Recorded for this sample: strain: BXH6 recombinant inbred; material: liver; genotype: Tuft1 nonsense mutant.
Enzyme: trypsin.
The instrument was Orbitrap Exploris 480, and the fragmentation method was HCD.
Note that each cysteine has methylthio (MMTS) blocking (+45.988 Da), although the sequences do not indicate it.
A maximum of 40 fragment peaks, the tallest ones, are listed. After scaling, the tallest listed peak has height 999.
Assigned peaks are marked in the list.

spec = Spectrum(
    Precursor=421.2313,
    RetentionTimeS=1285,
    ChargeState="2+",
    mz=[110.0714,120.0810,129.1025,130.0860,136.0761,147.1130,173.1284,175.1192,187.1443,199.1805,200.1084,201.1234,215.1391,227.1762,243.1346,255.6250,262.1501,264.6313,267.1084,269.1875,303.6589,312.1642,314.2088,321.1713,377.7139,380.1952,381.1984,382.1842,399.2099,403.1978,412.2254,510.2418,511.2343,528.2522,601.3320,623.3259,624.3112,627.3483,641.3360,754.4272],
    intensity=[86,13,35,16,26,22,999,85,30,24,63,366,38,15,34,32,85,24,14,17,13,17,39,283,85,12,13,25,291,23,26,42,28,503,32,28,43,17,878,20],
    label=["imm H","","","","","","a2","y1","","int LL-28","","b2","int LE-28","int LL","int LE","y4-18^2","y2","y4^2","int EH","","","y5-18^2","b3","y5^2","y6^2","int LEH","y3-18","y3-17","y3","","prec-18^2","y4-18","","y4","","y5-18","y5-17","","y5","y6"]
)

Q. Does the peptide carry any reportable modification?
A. No, there is none to report.

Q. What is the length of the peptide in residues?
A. Length: 7 residues.

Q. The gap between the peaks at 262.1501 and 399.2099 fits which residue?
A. A residue mass of 137.0589, that of histidine (H), matches the observed gap of 137.0598.

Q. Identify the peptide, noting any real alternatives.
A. SLLEHSR
Estimated probability: 99%

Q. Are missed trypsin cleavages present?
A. No missed sites.